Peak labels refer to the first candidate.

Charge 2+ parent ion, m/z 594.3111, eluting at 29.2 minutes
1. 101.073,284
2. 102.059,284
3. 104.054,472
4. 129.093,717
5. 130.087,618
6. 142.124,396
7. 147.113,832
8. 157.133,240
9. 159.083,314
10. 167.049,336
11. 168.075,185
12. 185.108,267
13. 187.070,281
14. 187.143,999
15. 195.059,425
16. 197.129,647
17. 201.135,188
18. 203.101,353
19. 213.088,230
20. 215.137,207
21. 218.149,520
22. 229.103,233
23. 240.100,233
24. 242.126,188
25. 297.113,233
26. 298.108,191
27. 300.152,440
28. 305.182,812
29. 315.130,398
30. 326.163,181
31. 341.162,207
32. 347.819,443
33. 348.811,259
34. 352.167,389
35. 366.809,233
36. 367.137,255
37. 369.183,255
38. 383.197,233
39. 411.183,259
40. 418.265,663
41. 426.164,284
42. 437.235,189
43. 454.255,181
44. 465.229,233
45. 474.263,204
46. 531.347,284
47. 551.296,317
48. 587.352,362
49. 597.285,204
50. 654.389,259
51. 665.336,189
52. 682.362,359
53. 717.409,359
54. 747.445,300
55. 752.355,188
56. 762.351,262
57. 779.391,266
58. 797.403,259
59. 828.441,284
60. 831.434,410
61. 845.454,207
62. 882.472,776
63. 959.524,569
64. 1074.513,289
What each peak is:
m/z 147.11: y1
m/z 747.45: y6
m/z 959.52: y8
m/z 597.29: b5
m/z 797.40: b7
m/z 130.09: y1-NH3
m/z 845.45: y7-NH3
m/z 779.39: b7-H2O
m/z 104.05: immonium M
Sequence: NNPDRISLMK (probable)
Mods: none
Molecular formula: C49H86N16O16S
Calculated monoisotopic mass: 1186.6128 Da
Mass error: -4.4 ppm
Share of listed intensity explained: 17%
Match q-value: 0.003
From protein: Large ribosomal subunit protein bL33 (rpmG, Q8NS16)
Location: 30-39

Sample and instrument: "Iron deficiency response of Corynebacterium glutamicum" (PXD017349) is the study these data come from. Sample: Corynebacterium glutamicum ATCC 13032. Conditions of this sample: strain: ATCC 13032; genotype: wild type; material: cells; medium: glucose minimal medium; time: late exponential phase; treatment: regular iron; dose: 36 µM iron. Proteolysis was carried out with trypsin. For these measurements the instrument was TripleTOF 6600.